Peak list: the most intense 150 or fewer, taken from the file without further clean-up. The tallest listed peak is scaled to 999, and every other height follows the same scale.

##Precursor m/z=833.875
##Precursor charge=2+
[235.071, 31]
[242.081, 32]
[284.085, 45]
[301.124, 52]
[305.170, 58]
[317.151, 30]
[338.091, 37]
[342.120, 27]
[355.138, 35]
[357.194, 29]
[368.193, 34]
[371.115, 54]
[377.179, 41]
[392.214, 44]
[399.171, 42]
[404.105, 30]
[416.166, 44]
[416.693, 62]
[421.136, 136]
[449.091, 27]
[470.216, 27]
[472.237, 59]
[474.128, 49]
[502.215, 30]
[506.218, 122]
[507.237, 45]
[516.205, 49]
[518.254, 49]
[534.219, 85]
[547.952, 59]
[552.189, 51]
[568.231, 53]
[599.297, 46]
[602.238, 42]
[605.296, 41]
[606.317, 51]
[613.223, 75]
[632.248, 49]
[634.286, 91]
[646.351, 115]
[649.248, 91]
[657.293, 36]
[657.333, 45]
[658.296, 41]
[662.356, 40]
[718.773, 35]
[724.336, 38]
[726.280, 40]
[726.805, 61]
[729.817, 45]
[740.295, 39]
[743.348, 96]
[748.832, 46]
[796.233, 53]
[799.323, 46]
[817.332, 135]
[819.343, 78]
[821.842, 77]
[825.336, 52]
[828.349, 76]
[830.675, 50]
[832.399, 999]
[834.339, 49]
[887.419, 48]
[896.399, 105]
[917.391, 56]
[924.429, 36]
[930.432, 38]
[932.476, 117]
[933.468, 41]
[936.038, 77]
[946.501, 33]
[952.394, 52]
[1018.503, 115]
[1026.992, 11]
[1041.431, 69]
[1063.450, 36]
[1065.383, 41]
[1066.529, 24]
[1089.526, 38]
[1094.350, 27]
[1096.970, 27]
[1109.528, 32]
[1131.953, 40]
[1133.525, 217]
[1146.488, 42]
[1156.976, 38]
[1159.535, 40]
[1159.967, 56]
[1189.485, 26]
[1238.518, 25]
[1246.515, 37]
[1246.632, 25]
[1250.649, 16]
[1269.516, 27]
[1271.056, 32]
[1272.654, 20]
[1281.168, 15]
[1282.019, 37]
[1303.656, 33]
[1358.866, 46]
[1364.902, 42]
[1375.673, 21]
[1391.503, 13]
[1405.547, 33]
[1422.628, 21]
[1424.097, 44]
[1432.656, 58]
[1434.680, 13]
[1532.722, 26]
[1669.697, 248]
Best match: M(+15.99)SEGIDSVPEDVSGTK
Posterior probability: 90%
Elemental formula: C67H111N17O30S
Calculated mass: 1665.7403 Da
Explained intensity: 16%
Bond coverage: 7 of 15
Taxon: Mus musculus
Precursor neutral mass: 1665.735 Da
Order taken from the database: M1-S2, S7-E10, D11-V12, S13-K16
Fragment ions: b2 at 235.071 | y4 at 392.214 | b4 at 421.136 | b5-H2O at 516.205 | b5 at 534.219 | y6 at 606.317 | b6 at 649.248 | b8-H2O at 817.332 | y10 at 1018.503 | y11 at 1133.525 | y12 at 1246.632 | y13 at 1303.656 | y14 at 1432.656

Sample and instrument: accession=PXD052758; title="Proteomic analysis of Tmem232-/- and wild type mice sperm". Taxon: Mus musculus. Sample details: material: sperm from caudal epididymis; time: 8 weeks old; multiplexed genotypes: Tmem232 knockout and wild type. Digestion of the proteins employed trypsin. Data were collected on timsTOF Pro. Fragment m/z values are singly charged equivalents where a charge could be assigned, and as recorded otherwise.